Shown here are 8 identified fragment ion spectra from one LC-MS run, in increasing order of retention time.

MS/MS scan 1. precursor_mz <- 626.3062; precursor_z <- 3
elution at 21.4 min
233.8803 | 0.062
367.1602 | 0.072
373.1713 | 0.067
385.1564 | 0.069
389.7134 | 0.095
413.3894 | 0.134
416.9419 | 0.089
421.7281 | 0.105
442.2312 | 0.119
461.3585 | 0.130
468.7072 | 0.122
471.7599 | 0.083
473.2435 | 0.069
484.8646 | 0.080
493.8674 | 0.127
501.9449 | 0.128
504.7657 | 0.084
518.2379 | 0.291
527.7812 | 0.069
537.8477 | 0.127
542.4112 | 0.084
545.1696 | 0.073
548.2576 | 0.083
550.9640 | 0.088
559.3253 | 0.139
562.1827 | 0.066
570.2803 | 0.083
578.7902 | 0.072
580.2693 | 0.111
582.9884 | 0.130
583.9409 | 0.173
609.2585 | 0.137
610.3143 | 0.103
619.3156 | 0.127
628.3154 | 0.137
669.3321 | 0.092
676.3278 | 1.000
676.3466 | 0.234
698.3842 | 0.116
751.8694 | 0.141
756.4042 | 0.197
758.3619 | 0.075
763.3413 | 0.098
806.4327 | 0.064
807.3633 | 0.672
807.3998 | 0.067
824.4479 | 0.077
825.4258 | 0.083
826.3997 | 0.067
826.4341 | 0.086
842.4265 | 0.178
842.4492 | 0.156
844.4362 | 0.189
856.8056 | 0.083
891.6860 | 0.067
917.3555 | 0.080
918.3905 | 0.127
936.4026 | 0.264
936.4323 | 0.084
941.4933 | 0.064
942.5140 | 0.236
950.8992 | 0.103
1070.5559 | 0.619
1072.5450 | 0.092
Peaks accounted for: [(619.3156, "y5"), (676.3278, "y6 +G"), (807.3633, "y7 +M"), (936.4026, "y8 +E"), (468.7072, "y8++"), (518.2379, "y9++ +V"), (698.3842, "b6"), (842.4265, "b8 +GS"), (421.7281, "b8++"), (941.4933, "b9 +V"), (1070.5559, "b10 +E"), (918.3905, "y8-H2O"), (825.4258, "b8-NH3"), (373.1713, "GSVE internal"), (442.2312, "LAQE internal"), (826.4341, "b8-NH3 M+1")]
Proposed peptides: {"KLAQEQGSVEMGDEISR": 0.90}
Elemental formula: C76H129N23O30S | Error: -1.5 ppm | Intensity explained: 44% | Backbone bonds with an ion: 6 of 16 | Source protein: Acetyl-coenzyme A carboxylase carboxyl transferase subunit alpha (accA, Q57AM5)

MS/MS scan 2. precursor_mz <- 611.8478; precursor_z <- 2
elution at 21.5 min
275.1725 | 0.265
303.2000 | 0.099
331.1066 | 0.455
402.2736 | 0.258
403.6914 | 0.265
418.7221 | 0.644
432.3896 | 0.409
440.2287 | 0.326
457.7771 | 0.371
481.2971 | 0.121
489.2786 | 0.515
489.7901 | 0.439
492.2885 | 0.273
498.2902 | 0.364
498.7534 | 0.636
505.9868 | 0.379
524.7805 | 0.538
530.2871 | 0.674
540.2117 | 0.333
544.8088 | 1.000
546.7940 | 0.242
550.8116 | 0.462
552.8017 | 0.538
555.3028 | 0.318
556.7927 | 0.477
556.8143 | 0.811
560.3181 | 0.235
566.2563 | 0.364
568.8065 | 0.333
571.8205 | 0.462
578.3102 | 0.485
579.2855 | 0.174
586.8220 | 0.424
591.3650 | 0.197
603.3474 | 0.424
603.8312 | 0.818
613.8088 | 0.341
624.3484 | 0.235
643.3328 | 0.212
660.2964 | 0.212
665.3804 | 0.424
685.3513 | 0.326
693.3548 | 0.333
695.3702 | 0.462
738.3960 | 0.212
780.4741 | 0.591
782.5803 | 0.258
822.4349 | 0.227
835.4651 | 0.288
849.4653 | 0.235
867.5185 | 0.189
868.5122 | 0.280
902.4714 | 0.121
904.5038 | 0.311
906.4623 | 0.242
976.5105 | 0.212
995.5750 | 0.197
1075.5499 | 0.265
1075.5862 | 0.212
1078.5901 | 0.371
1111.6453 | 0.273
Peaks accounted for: [(303.2000, "y3 +VGK"), (780.4741, "y8"), (867.5185, "y9 +S"), (995.5750, "y10 +Q"), (498.2902, "y10++"), (555.3028, "y11++ +N"), (489.2786, "y10-H2O++"), (546.7940, "y11-NH3++"), (902.4714, "b9-H2O"), (530.2871, "b11-NH3++"), (603.3474, "prec-NH3++")]
Proposed peptides: {"LNQSGLGHIVGK": 0.90}
Elemental formula: C53H91N17O16 | Error: -1.6 ppm | Intensity explained: 17% | Backbone bonds with an ion: 5 of 11 | Source protein: Cell division protein FtsA (ftsA, Q57C83)

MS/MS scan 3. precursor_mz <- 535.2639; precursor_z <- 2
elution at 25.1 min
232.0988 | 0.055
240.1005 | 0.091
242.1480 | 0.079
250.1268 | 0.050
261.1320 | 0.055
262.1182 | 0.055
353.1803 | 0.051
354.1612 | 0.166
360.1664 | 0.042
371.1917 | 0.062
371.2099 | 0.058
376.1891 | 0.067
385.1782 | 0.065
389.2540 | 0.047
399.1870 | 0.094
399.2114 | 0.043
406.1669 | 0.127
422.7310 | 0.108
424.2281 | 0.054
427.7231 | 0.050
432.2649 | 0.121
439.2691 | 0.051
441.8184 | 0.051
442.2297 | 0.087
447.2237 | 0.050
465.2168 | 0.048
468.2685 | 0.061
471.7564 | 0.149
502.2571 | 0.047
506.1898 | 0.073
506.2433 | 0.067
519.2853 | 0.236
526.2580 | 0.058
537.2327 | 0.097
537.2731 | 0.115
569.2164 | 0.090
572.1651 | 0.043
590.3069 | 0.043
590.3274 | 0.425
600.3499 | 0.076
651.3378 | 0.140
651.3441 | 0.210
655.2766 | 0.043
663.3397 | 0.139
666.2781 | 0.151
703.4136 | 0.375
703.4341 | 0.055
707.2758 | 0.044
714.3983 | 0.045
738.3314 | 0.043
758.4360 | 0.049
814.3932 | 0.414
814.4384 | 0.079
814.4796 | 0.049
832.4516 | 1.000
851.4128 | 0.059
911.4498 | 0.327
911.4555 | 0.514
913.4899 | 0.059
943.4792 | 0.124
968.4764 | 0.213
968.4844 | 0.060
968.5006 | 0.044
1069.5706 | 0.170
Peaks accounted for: [(651.3378, "y5"), (814.3932, "y6 +Y"), (911.4498, "y7 +P"), (968.4764, "y8 +G"), (399.1870, "y6-NH3++"), (447.2237, "y7-H2O++"), (526.2580, "prec-H2O++")]
Proposed peptides: {"TGPYFEEVK": 0.99}
Elemental formula: C50H72N10O16 | Error: +0.4 ppm | Intensity explained: 17% | Backbone bonds with an ion: 4 of 8 | Source protein: Putative binding protein BruAb2_0484 (BruAb2_0484, Q578M8)

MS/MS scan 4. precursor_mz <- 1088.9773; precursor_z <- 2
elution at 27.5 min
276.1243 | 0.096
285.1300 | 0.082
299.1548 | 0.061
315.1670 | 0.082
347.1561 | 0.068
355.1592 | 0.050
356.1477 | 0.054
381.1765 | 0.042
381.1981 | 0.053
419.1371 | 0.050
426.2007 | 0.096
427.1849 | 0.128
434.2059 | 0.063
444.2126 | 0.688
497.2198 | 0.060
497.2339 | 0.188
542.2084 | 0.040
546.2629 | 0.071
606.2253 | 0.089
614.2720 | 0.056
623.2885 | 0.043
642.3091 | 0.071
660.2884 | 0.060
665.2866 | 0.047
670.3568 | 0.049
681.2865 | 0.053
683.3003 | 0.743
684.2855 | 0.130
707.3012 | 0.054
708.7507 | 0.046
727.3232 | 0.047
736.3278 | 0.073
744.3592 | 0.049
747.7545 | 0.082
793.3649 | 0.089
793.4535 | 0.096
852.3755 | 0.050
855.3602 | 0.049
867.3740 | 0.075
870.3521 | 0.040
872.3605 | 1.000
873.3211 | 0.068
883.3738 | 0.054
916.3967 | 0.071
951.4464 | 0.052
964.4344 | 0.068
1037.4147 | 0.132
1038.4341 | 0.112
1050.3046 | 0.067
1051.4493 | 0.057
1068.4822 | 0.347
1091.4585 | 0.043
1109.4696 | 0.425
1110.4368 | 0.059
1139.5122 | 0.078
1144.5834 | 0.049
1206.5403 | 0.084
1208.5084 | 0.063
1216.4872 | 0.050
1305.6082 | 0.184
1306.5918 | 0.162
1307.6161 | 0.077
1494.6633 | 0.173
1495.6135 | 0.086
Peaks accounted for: [(276.1243, "y2 +QE"), (347.1561, "y3 +A"), (444.2126, "y4 +P"), (660.2884, "y6 +DT"), (872.3605, "y8 +PD"), (1068.4822, "y10 +PV"), (1139.5122, "y11 +A"), (1494.6633, "y14 +PEE"), (355.1592, "b4"), (426.2007, "b5 +A"), (497.2339, "b6 +A"), (683.3003, "b8 +GE"), (1038.4341, "b11 +PEE"), (1109.4696, "b12 +A"), (1206.5403, "b13 +P"), (1305.6082, "b14 +V"), (427.1849, "y4-NH3"), (1051.4493, "y10-NH3"), (665.2866, "b8-H2O"), (1091.4585, "b12-H2O"), (356.1477, "EPE internal")]
Proposed peptides: {"ADAPAAGEPEEAPVPDDTPAQE": 0.99}
Elemental formula: C91H137N23O39 | Error: -2.0 ppm | Intensity explained: 62% | Backbone bonds with an ion: 12 of 21 | Source protein: Colicin V production protein, hypothetical (BruAb1_0470, Q57ER9)

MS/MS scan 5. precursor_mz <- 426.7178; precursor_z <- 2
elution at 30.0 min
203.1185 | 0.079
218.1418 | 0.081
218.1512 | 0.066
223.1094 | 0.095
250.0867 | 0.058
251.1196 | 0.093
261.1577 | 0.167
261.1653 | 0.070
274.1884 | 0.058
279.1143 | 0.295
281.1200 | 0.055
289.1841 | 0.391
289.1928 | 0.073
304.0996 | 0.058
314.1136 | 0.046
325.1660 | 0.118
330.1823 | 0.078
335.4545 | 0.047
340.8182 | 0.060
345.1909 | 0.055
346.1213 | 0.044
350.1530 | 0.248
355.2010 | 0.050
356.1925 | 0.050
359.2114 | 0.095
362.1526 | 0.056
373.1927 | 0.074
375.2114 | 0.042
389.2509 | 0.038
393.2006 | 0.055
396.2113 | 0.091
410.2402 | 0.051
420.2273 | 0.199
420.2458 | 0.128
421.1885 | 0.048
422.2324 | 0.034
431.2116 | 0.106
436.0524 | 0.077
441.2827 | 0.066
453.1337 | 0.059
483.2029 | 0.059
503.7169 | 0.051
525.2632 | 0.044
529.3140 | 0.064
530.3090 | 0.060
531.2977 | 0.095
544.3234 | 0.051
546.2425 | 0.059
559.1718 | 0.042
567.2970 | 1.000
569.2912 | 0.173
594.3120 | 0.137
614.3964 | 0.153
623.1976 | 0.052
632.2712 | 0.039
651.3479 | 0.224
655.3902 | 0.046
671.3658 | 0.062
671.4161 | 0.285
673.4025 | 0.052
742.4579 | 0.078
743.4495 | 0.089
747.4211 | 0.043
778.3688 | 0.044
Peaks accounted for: [(218.1512, "y2 +AK"), (289.1841, "y3 +A"), (420.2273, "y4 +M"), (567.2970, "y5 +F"), (546.2425, "b5-H2O"), (350.1530, "FMA internal"), (421.1885, "FMAA internal")]
Proposed peptides: {"DGLFMAAK": 0.98}
Elemental formula: C38H61N9O11S | Error: -0.1 ppm | Intensity explained: 30% | Backbone bonds with an ion: 4 of 7 | Source protein: DgoK, 2-dehydro-3-deoxygalactonokinase (dgoK, Q579F6)

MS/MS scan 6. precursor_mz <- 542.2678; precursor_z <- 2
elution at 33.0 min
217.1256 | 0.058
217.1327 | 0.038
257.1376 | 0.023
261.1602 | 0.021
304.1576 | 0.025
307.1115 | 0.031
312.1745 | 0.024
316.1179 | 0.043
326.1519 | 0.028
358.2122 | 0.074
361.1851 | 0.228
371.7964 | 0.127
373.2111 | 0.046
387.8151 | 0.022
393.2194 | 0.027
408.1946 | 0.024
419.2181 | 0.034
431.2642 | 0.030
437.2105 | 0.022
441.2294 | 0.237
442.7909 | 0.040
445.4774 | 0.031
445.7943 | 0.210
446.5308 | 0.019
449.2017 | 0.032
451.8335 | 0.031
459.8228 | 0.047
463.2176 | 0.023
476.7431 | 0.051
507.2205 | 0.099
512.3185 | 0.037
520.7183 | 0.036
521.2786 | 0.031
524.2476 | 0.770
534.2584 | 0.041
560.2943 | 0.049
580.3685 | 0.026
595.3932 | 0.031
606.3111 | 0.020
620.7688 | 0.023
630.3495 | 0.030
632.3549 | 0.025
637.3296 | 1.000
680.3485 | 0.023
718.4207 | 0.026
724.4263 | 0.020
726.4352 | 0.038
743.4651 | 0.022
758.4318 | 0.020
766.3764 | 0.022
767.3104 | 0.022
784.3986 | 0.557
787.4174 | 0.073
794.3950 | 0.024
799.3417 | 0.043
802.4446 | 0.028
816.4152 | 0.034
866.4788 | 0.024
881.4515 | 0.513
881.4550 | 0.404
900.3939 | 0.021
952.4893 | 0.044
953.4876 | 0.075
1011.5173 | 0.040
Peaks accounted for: [(304.1576, "y2 +ER"), (361.1851, "y3 +G"), (524.2476, "y4 +Y"), (637.3296, "y5 +I"), (784.3986, "y6 +F"), (881.4515, "y7 +P"), (441.2294, "y7++"), (952.4893, "y8 +A"), (476.7431, "y8++"), (560.2943, "b5"), (507.2205, "y4-NH3"), (261.1602, "FI internal"), (358.2122, "PFI internal"), (463.2176, "IYGE internal"), (521.2786, "PFIY internal")]
Proposed peptides: {"MAPFIYGER": 0.99}
Elemental formula: C50H74N12O13S | Error: -0.8 ppm | Intensity explained: 63% | Backbone bonds with an ion: 7 of 8 | Source protein: Small ribosomal subunit protein uS2 (rpsB, Q57CX7)

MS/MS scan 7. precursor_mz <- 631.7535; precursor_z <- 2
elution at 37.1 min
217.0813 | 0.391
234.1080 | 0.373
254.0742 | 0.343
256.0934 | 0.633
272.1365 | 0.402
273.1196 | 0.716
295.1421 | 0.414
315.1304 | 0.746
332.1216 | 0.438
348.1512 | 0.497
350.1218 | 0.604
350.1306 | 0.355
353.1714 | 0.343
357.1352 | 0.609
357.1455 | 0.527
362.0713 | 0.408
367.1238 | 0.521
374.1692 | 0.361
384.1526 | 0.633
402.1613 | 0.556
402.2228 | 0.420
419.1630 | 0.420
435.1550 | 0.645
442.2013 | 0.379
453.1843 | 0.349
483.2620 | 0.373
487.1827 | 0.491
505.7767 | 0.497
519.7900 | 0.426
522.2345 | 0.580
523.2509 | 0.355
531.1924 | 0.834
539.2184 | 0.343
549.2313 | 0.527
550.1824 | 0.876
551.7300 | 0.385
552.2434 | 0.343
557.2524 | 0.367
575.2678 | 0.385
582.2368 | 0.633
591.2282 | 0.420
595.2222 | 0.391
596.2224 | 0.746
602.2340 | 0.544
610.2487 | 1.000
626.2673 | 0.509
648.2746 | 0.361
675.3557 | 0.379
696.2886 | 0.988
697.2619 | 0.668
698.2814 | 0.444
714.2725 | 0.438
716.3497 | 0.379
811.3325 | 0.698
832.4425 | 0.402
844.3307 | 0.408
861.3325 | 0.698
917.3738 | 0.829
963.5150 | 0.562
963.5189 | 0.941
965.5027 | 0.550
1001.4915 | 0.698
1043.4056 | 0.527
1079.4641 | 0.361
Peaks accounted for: [(234.1080, "y2 +NT"), (714.2725, "y6"), (861.3325, "y7 +F"), (273.1196, "b3 +SNA"), (402.1613, "b4 +E"), (549.2313, "b5 +F"), (696.2886, "b6 +F"), (811.3325, "b7 +D"), (217.0813, "y2-NH3"), (435.1550, "y4-NH3"), (550.1824, "y5-NH3"), (697.2619, "y6-NH3"), (844.3307, "y7-NH3"), (1043.4056, "y9-H2O"), (256.0934, "b3-NH3"), (384.1526, "b4-H2O"), (374.1692, "a4"), (315.1304, "NAE internal")]
Proposed peptides: {"SNAEFFDSMNT": 0.99}
Elemental formula: C53H75N13O21S | Error: +0.3 ppm | Intensity explained: 33% | Backbone bonds with an ion: 6 of 10 | Source protein: Transcription termination factor Rho (rho, Q57AJ4)

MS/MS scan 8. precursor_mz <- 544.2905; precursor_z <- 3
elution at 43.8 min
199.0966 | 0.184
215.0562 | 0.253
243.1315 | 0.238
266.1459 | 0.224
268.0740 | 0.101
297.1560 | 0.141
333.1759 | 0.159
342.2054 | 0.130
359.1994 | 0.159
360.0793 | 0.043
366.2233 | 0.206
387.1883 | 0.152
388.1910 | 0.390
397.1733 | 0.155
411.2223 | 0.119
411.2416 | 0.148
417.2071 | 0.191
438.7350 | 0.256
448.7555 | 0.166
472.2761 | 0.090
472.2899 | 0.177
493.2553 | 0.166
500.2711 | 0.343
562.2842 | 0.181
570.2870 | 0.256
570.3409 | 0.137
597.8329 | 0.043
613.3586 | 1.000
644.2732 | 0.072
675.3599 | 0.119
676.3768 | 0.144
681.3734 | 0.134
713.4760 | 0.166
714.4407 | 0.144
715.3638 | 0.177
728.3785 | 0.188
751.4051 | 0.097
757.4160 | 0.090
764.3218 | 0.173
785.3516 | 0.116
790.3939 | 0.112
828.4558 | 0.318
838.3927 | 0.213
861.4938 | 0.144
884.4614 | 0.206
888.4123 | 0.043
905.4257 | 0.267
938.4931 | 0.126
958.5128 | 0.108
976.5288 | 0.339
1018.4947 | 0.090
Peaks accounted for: [(333.1759, "y3 +DAK"), (562.2842, "y6 +ASA"), (675.3599, "y7 +L"), (790.3939, "y8 +D"), (905.4257, "y9 +D"), (1018.4947, "y10 +I"), (387.1883, "b4"), (500.2711, "b5 +I"), (613.3586, "b6 +I"), (728.3785, "y14-NH3++"), (938.4931, "b9-H2O"), (472.2761, "a5")]
Proposed peptides: {"ASDLIIIDDLASADAK": 0.99}
Elemental formula: C70H119N17O27 | Error: +2.2 ppm | Intensity explained: 30% | Backbone bonds with an ion: 8 of 15 | Source protein: Large ribosomal subunit protein uL4 (rplD, Q57CQ9)

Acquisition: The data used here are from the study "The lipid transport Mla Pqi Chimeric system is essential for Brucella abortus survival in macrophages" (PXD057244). Organism(s): Brucella abortus. Recorded for this sample: material: cell lysate; extract: Strep-tag affinity pull-down of MpcA (MagStrep XT beads). The digesting enzyme was trypsin. Mass spectrometer used: timsTOF Pro.